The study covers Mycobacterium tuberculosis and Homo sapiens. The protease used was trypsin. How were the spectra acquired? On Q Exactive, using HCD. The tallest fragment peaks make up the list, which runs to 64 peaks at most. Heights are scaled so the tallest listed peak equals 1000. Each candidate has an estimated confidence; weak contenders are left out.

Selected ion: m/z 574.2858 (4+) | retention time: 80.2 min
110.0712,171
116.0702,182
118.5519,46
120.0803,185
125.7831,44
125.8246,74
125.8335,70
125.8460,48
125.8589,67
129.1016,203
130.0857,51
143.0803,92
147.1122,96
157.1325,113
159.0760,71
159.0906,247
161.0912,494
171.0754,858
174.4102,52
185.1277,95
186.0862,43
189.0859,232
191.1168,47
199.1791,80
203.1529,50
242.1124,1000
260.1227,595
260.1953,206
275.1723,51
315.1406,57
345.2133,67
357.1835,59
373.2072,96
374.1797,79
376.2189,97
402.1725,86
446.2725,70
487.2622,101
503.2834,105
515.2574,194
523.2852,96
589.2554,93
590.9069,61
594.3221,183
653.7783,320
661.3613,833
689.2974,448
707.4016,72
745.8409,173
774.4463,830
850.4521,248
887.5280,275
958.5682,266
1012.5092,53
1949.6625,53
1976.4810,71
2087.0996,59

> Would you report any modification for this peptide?
No, nothing to report.

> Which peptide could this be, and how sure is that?
KGETFSCMVGHEALPLAFTQK 0.99

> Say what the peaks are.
{"110.0712": "imm. H", "120.0803": "imm. F", "129.1016": "y1-H2O", "130.0857": "y1-NH3", "147.1122": "y1", "275.1723": "y2", "376.2189": "y3", "523.2852": "y4", "589.2554": "b11++", "594.3221": "y5", "653.7783": "b12++", "689.2974": "b13++", "707.4016": "y6", "745.8409": "b14++"}

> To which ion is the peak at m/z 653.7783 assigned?
m/z 653.7783 is b12++: the first 12 residues (KGETFSCMVGHE), charge 2+.

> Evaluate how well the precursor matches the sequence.
The m/z calculates to 574.2882, so the error is -4.1 ppm.

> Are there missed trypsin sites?
1: after K1.

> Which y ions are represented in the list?
y1, y2, y3, y4, y5 and y6.